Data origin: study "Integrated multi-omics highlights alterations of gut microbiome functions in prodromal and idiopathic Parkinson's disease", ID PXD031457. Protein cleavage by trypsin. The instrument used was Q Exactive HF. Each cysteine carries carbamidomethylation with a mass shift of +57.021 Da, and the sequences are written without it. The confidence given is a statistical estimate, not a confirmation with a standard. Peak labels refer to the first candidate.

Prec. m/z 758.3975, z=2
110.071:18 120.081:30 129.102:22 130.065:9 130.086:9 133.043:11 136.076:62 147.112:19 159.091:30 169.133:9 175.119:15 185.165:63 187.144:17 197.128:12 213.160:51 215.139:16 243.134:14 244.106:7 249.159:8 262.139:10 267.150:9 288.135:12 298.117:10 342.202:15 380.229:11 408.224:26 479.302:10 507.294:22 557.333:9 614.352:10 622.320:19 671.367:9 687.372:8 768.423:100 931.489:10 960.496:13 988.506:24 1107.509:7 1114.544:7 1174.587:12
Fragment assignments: 147.112 y1 +K, 262.139 y2 +D, 557.333 y5 +PVV, 614.352 y6 +G, 671.367 y7 +G, 768.423 y8 +P, 931.489 y9 +Y, 988.506 y10 +G, 1174.587 y11 +W, 213.160 b2 +VL, 342.202 b3 +E, 129.102 y1-H2O, 130.086 y1-NH3, 185.165 a2, 169.133 int(PV-CO), 197.128 int(PV), 215.139 int(LE-CO), 243.134 int(LE), 244.106 int(WG), 408.224 int(PGGPV), 507.294 int(PGGPVV), 136.076 imm. Y, 159.091 imm. W
Best hit: VLEWGYPGGPVVDK - 0.99
Modifications: none
Elemental formula: C72H106N16O20
Monoisotopic mass: 1514.7769 Da
Intensity explained: 72%
Cleavages seen: 10 of 13
Measured neutral mass: 1514.780 Da
Order taken from the database: V1-L2, P10-V12